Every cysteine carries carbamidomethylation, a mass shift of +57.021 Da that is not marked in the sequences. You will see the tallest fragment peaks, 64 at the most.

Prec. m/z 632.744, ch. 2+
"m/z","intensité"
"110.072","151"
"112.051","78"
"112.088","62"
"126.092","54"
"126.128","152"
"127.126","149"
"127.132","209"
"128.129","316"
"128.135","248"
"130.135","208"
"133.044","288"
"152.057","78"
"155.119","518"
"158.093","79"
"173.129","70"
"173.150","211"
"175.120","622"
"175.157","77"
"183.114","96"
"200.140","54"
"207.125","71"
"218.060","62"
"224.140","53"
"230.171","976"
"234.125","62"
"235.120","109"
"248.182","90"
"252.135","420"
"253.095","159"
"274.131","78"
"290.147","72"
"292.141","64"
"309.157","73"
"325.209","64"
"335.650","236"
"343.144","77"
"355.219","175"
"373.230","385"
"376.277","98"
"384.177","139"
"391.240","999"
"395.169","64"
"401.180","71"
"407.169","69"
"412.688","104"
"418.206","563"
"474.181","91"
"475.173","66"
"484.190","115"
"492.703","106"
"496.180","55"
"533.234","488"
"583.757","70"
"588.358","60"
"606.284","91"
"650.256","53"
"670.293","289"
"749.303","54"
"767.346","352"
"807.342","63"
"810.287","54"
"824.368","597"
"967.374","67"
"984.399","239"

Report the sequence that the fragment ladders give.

The 2+ precursor ion, m/z 632.744, has neutral mass 1263.473 Da.

y ladder as read from the C-terminus, with water plus a proton (19.018) as the base:
y1 175.120: +156.102 = R
y2 290.147: +115.027 = D
y3 418.206: +128.059 = Q
y4 533.234: +115.028 = D
y5 670.293: +137.059 = H
y6 767.346: +97.053 = P
y7 824.368: +57.022 = G
y8 984.399: +160.031 = C(+57.02)
Gap between the last y ion and the whole peptide (MH+): 280.08 = residues left unassigned

Reading, N- to C-terminus: <280.08>CGPHDQDR (unresolved stretches are given as masses).

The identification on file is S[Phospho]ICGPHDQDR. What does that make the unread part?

280.08: S[Phospho]I, 280.082 by calculation
Whole peptide: calculated 1263.470 Da, measured 1263.473.

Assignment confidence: very high, 99%
Labelled peaks:
| m/z | ion |
|---|---|
| 175.120 | y1 |
| 290.147 | y2 |
| 418.206 | y3 |
| 533.234 | y4 |
| 670.293 | y5 |
| 335.650 | y5^2 |
| 767.346 | y6 |
| 384.177 | y6^2 |
| 824.368 | y7 |
| 412.688 | y7^2 |
| 984.399 | y8 |
| 492.703 | y8^2 |
| 158.093 | y1-NH3 |
| 401.180 | y3-NH3 |
| 807.342 | y7-NH3 |
| 967.374 | y8-NH3 |
| 484.190 | y8-NH3^2 |
| 183.114 | b2-H3PO4 |
| 343.144 | b3-H3PO4 |
| 749.303 | b7-H3PO4 |
| 253.095 | a2 |
| 583.757 | prec-H3PO4^2 |
| 207.125 | internal PH-CO |
| 218.060 | internal CG |
| 235.120 | internal PH |
| 292.141 | internal GPH |
| 407.169 | internal GPHD |
| 496.180 | internal HDQD |
| 110.072 | imm(H) |
| 112.088 | imm(R-NH3) |
| 133.044 | imm(C(cam)) |